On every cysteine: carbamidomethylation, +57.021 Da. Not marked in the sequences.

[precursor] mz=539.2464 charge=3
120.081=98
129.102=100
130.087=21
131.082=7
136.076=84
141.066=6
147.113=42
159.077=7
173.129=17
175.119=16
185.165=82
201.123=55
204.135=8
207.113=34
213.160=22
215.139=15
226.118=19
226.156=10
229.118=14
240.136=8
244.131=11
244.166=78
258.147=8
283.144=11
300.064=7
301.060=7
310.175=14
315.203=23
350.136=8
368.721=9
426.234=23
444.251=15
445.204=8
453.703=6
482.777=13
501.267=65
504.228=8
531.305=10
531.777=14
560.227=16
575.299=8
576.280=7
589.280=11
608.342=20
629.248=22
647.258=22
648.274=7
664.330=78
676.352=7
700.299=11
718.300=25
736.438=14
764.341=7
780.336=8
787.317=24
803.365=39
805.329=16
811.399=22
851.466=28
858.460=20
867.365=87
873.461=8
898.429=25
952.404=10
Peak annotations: 147.11 [y1 +K]; 244.17 [y2 +P]; 315.20 [y3 +A]; 501.27 [y5 +GE]; 664.33 [y6 +Y]; 811.40 [y7 +F]; 898.43 [y8 +S]; 244.13 [b2 +KD]; 445.20 [b5 +GGS]; 560.23 [b6 +D]; 647.26 [b7 +S]; 718.30 [b8 +A]; 805.33 [b9 +S]; 952.40 [b10 +F]; 129.10 [y1-H2O]; 130.09 [y1-NH3]; 226.16 [y2-H2O]; 426.23 [y4-H2O]; 226.12 [b2-H2O]; 629.25 [b7-H2O]; 787.32 [b9-H2O]; 131.08 [int(SA-CO)]; 141.07 [int(SA-H2O)]; 159.08 [int(SA)]; 350.14 [int(YGE)]; 120.08 [immonium F]; 136.08 [immonium Y]
Sequence: KDGGSDSASFYGEAPK - firm
Theoretical neutral mass: 1614.7162 Da | Bonds covered: 11 of 15 | Protein: Uncharacterized protein (Esi_0209_0036, D7FQW4) | Termini: one end was not made by the enzyme | Order not shown by the fragments: K1-D2, G3-S5, G12-E13

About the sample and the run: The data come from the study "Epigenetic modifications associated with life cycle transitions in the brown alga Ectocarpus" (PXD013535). The sample material stems from Ectocarpus siliculosus. Proteins were subjected to digestion with trypsin. Recorded with HCD fragmentation (instrument: Q Exactive HF-X).